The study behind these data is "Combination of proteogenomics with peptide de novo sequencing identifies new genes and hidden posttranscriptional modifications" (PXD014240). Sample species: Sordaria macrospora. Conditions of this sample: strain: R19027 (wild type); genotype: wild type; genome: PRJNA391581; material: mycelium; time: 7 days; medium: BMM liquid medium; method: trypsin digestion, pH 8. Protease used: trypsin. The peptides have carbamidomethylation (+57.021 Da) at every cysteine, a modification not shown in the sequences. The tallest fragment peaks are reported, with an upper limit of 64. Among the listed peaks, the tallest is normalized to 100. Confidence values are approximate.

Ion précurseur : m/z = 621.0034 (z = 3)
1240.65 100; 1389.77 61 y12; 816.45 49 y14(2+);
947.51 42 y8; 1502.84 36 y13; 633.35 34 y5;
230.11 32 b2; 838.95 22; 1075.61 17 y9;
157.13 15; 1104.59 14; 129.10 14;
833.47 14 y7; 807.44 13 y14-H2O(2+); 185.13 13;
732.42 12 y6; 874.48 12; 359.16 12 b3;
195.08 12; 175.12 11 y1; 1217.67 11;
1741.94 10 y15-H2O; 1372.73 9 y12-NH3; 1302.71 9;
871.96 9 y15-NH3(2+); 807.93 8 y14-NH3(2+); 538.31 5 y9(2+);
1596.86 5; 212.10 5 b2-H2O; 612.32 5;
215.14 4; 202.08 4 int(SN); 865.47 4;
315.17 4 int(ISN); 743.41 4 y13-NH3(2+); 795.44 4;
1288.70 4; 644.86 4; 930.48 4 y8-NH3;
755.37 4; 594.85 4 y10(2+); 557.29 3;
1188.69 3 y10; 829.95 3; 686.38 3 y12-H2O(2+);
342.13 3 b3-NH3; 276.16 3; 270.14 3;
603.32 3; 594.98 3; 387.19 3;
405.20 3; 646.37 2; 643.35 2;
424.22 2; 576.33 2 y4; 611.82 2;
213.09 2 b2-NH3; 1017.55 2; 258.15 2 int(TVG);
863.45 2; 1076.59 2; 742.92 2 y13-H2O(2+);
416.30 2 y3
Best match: TQEISNLKNTVGCLKR, probability 99%
Mods: only the fixed ones; Formula: C77H137N25O26S; Monoisotopic mass: 1859.9887 Da; Matched intensity: 59%; Source protein: Heat shock protein Hsp88 (SMACR_01721, A0A8S8ZYJ1); Measured neutral mass: 1859.988 Da